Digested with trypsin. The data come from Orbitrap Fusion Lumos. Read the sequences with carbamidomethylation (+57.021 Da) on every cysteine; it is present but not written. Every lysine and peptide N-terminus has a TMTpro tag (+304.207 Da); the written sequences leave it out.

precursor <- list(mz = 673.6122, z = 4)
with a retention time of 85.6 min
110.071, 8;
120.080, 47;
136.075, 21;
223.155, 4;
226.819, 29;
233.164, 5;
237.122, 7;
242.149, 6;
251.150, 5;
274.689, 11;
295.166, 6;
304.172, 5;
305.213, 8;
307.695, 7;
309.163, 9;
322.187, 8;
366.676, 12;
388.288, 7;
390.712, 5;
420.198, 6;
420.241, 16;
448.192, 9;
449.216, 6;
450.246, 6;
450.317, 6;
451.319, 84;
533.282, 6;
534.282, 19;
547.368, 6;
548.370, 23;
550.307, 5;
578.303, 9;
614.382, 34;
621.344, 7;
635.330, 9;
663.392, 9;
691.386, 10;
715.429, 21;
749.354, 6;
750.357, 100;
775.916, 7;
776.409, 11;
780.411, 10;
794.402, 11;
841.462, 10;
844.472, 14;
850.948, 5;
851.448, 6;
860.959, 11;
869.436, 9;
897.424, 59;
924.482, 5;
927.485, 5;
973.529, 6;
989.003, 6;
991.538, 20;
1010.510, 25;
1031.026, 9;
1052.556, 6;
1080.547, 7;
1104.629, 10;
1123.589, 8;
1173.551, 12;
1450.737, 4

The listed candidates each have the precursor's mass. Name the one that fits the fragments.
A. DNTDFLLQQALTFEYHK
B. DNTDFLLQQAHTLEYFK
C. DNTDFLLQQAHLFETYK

It is C, DNTDFLLQQAHLFETYK. b and y ions matched in the spectrum: 12 for A, 13 for B and 21 for C.

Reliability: 99%
Peak labels:
- Imm-H, 110.071
- Imm-F, 120.080
- Imm-Y, 136.075
- int HL-CO, 223.155
- int LQ, 242.149
- int HL, 251.150
- whole tag, 305.213
- y(2)++, 307.695
- int AHL, 322.187
- b(1), 420.241
- int QAHL, 450.246
- y(1), 451.319
- b(2), 534.282
- y(2), 614.382
- y(7)++, 621.344
- b(3), 635.330
- y(3), 715.429
- b(4), 750.357
- y(10)-H2O++, 775.916
- y(10)-NH3++, 776.409
- b(11)++, 794.402
- y(11)++, 841.462
- y(4), 844.472
- b(12)++, 850.948
- b(12)++ isotope, 851.448
- a(5), 869.436
- b(5), 897.424
- b(13)++, 924.482
- y(5)-H2O, 973.529
- b(14)++, 989.003
- y(5), 991.538
- b(6), 1010.510
- y(6), 1104.629
- b(7), 1123.589
- b(10), 1450.737